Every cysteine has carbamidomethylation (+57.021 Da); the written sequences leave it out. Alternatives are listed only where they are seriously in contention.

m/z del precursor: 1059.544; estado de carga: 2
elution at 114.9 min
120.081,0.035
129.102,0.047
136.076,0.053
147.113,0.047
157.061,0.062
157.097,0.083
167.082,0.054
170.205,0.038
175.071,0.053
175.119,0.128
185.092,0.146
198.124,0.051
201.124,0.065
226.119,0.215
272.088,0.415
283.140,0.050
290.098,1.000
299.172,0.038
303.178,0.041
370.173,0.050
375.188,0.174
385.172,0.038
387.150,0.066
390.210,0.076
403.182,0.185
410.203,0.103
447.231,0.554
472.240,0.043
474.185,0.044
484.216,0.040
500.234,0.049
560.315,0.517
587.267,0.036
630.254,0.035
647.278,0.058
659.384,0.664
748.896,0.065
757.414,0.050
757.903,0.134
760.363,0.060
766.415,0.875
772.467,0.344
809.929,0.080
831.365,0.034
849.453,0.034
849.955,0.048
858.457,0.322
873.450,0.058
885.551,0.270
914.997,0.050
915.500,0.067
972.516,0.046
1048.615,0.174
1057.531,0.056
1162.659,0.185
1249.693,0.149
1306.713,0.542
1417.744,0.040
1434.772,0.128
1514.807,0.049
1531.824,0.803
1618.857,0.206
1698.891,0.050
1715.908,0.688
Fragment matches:
- 175.12: y1 +R
- 303.18: y2 +Q
- 390.21: y3 +S
- 447.23: y4 +G
- 560.32: y5 +L
- 659.38: y6 +V
- 772.47: y7 +I
- 885.55: y8 +L
- 1048.62: y9 +Y
- 1162.66: y10 +N
- 1249.69: y11 +S
- 1306.71: y12 +G
- 1434.77: y13 +Q
- 1531.82: y14 +P
- 766.42: y14++
- 1618.86: y15 +S
- 809.93: y15++
- 1715.91: y16 +P
- 858.46: y16++
- 915.00: y17++ +L
- 972.52: y18++ +D
- 175.07: b2 +SS
- 290.10: b3 +D
- 403.18: b4 +L
- 500.23: b5 +P
- 587.27: b6 +S
- 1417.74: y13-NH3
- 1514.81: y14-NH3
- 757.41: y14-H2O++
- 757.90: y14-NH3++
- 1698.89: y16-NH3
- 849.45: y16-H2O++
- 157.06: b2-H2O
- 272.09: b3-H2O
- 385.17: b4-H2O
- 375.19: a4
- 472.24: a5
- 157.10: int. PS-CO
- 167.08: int. PS-H2O
- 185.09: int. PS
- 198.12: int. PQ-CO
- 226.12: int. PQ
- 283.14: int. PQG
- 370.17: int. SPQG
- 410.20: int. PSPQ
- 484.22: int. PQGSN
- 647.28: int. PQGSNY
- 136.08: immonium Y
- 849.96: y16-H2O++ isotope
- 915.50: y17++ isotope
Candidates, best first:
#1 SSDLPSPQGSNYLIVLGSQR - firm
PTMs: none | Formula: C91H148N26O32 | Monoisotopic mass: 2117.0753 Da | Intensity explained: 94% | Bonds covered: 18 of 19 | Source protein: Pyridoxal kinase (PDXK, O00764) | Location: 187-206 | Taxon: Homo sapiens | Stretches of unproven order: none

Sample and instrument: The sample material stems from Homo sapiens. Experimental condition: strain: MOLM-14; material: cells; genotype: NRAS G12C; extract: multiplexed kinase inhibitor bead enrichment. Protease: trypsin. Spectra were acquired by HCD fragmentation; the instrument was Q Exactive HF.